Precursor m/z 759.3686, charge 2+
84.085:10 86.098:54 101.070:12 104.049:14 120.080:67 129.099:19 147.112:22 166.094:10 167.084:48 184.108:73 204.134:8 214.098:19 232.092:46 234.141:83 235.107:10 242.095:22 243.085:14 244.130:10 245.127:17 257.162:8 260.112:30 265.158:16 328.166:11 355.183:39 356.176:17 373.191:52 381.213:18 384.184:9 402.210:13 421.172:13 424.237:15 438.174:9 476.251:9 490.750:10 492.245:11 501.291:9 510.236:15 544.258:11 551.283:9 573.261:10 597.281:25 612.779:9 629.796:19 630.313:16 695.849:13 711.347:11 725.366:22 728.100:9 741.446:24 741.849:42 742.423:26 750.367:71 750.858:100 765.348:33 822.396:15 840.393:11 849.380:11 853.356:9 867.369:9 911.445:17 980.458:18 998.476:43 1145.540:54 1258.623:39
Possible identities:
1. QMLFSADKSEFSK (confidence 0.99)
Elemental formula: C67H104N16O22S
Monoisotopic mass: 1516.7232 Da
Intensity explained: 65%
Bond coverage: 11 of 12
Source protein: Fructose-bisphosphate aldolase (LOC725455, A0A7M7MTN4)
Protein's organism: Apis mellifera
Precursor neutral mass: 1516.723 Da
Residues whose order the peaks leave open: Q1-M2
Annotation: p-NH3++ 750.858 | y2 234.141 | p-H2O++ 750.367 | imm(F) 120.080 | y10 1145.540 | imm(L/I) 86.098 | b3 373.191 | y9 998.476 | y11 1258.623 | b3-H2O 355.183 | b2 260.112 | y5 597.281 | y1 147.112 | b2-H2O 242.095 | y6 725.366 | y1-H2O 129.099 | y11++ 629.796 | y9-H2O 980.458 | y3 381.213 | y8 911.445 | b3-NH3 356.176 | internal ML 245.127 | y7-H2O 822.396 | y4 510.236 | b2-NH3 243.085 | imm(M) 104.049 | internal FSAD 421.172 | a1 101.070 | y7 840.393 | y4-H2O 492.245 | y9-H2O++ 490.750 | internal DK 244.130 | y10++ 573.261 | internal FS 235.107

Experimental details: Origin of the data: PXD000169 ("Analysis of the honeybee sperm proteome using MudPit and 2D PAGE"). Origin (species): Apis mellifera. Recorded for this sample: material: sperm; time: adult male, 2-3 weeks after emergence; method: MudPIT, strong cation exchange then C18, Agilent QTOF. Proteins were digested with trypsin.